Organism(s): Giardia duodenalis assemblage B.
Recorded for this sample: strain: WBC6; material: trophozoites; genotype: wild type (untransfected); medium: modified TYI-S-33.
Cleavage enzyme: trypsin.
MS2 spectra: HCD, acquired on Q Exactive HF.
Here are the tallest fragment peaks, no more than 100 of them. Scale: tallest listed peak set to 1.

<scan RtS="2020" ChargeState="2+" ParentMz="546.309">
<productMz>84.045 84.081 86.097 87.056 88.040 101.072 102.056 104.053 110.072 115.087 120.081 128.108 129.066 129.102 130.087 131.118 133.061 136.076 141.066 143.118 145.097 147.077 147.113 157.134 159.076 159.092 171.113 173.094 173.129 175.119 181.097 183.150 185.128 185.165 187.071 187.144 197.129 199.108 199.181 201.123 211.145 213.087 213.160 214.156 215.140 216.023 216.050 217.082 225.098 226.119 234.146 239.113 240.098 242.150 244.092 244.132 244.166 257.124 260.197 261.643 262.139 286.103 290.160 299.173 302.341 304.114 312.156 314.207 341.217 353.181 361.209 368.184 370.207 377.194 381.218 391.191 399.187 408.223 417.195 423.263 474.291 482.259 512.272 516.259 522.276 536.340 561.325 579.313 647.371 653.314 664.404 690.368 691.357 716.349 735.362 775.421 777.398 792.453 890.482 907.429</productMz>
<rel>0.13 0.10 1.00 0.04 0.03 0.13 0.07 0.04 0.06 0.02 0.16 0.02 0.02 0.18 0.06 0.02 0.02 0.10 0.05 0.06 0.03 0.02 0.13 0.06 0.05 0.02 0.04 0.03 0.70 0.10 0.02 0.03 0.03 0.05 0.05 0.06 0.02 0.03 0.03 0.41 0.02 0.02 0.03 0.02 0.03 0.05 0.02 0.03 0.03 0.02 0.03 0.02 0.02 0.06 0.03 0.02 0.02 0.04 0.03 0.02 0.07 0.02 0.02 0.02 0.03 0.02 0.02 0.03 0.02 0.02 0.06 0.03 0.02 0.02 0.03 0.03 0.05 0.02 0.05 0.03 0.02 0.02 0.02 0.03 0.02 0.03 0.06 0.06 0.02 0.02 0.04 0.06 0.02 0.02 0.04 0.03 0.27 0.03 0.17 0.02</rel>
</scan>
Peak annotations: {"147.11": "y1 +K", "260.20": "y2 +I", "423.26": "y3 +Y", "536.34": "y4 +L", "664.40": "y5 +Q", "187.07": "b2 +AD", "129.10": "y1-H2O", "130.09": "y1-NH3", "647.37": "y5-NH3", "159.08": "a2", "370.21": "int LQQ", "84.05": "immonium Q-NH3", "84.08": "immonium K-NH3", "86.10": "immonium L/I", "88.04": "immonium D", "101.07": "immonium Q", "136.08": "immonium Y"}
Match: ADLQQLYIK - strong, 95%
PTMs: none; Elemental formula: C50H82N12O15; Calculated mass: 1090.6023 Da; Intensity explained: 34%; Protein match: Dynein heavy chain (QR46_2868, A0A132NSU9); Taxon: Giardia duodenalis; Observed mass: 1090.603 Da
Probable second peptide in the scan: SLISESLVDK (2+, m/z 545.80): b2 201.12, y2 262.14, b3 314.21, y3 361.21, y4 474.29, y5 561.33, y6 690.37, y7 777.40, y8 890.48